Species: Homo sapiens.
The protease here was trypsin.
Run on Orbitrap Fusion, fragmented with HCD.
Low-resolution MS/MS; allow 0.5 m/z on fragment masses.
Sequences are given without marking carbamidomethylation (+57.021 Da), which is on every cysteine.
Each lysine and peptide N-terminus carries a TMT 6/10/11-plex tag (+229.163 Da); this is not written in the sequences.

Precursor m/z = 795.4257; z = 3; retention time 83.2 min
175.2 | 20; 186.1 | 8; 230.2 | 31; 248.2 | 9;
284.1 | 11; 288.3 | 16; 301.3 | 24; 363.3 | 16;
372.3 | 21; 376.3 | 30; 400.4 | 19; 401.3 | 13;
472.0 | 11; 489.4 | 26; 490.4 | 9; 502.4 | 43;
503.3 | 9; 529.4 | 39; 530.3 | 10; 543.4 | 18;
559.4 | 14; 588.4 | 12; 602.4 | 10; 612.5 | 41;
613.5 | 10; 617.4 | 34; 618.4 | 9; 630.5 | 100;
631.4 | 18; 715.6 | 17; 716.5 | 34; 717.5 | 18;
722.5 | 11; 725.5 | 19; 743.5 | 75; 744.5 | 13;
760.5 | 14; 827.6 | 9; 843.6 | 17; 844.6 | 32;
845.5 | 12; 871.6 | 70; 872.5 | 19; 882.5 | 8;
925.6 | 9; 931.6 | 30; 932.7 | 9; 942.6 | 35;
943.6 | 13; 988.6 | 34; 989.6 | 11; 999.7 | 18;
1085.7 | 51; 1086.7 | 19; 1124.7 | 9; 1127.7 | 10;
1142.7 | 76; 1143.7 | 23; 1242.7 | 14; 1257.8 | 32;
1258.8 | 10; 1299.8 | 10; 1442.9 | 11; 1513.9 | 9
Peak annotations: y1 = 175.2, y2 = 288.3, y3 = 401.3, y4 = 502.4, y5 = 617.4, y6 = 716.5, y7 = 844.6, y8 = 931.6, y9 = 988.6, y10 = 1085.7, y10++ = 543.4, y11 = 1142.7, y12 = 1257.8, y14 = 1442.9, y15 = 1513.9, b1 = 301.3, b2 = 400.4, b3 = 529.4, b4 = 630.5, b5 = 743.5, b6 = 871.6, b7 = 942.6, b7++ = 472.0, b8 = 999.7, b9 = 1127.7, b10 = 1242.7, b11 = 1299.8, y7-NH3 = 827.6, y11-H2O = 1124.7, b4-H2O = 612.5, b5-H2O = 725.5, b7-NH3 = 925.6, a2 = 372.3, a5 = 715.6, a6 = 843.6, y4 isotope = 503.3, b3 isotope = 530.3, b4-H2O isotope = 613.5, y5 isotope = 618.4, b4 isotope = 631.4, y6 isotope = 717.5, b5 isotope = 744.5, y7 isotope = 845.5, b6 isotope = 872.5, y8 isotope = 932.7, b7 isotope = 943.6, y9 isotope = 989.6, y10 isotope = 1086.7, y11 isotope = 1143.7, y12 isotope = 1258.8
First choice: AVETLQAGQDGPGSQVDTLLR (99%)
PTMs: only the fixed ones | Calculated monoisotopic mass: 2383.2546 Da | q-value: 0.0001 | Protein: FLYWCH-type zinc finger-containing protein 1 (FLYWCH1, Q4VC44) | Residues whose order the peaks leave open: none